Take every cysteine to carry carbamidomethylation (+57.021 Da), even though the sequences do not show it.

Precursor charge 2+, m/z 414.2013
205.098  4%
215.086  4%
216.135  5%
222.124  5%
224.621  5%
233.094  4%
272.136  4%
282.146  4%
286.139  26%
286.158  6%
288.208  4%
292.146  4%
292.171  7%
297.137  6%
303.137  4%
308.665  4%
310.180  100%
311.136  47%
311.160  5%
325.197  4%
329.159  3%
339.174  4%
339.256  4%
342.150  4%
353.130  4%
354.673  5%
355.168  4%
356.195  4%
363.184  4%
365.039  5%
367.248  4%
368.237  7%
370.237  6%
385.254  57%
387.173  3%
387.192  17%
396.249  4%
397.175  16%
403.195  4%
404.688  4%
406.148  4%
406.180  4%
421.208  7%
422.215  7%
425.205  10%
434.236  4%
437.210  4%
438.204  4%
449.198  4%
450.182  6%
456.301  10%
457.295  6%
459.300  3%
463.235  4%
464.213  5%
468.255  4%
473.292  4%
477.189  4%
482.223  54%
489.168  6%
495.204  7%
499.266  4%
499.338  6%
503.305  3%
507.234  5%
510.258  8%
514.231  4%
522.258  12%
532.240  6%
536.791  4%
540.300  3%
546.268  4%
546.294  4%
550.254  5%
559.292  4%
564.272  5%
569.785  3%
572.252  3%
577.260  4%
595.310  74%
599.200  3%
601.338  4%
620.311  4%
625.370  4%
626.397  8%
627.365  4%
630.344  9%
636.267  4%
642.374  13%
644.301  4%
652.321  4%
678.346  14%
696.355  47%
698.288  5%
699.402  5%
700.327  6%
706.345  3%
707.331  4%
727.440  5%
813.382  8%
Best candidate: MTLGDYK
Estimated confidence: almost certain, 99%
Mods: none; Formula: C36H58N8O12S; Calculated mass: 826.3895 Da; Precursor error: -1.7 ppm; Bond coverage: 5 of 6; Source protein: Thiol:disulfide interchange protein, hypothetical (BruAb1_1956, Q57AS4); Taxon: Brucella abortus; Observed mass: 826.388 Da; Residues whose order the peaks leave open: Y6-K7
Explained peaks: 205.098 (a2), 215.086 (b2-H2O), 233.094 (b2), 286.139 (int LGD), 310.180 (y2), 403.195 (b4), 425.205 (y3), 464.213 (y4-H2O), 482.223 (y4), 595.310 (y5), 678.346 (y6-H2O), 696.355 (y6)

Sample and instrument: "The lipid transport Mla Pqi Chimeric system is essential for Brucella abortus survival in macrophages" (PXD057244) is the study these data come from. This one is from Brucella abortus. Sample details: material: cell lysate; extract: Strep-tag affinity pull-down of MpcA (MagStrep XT beads). The digestion used trypsin. The data come from timsTOF Pro.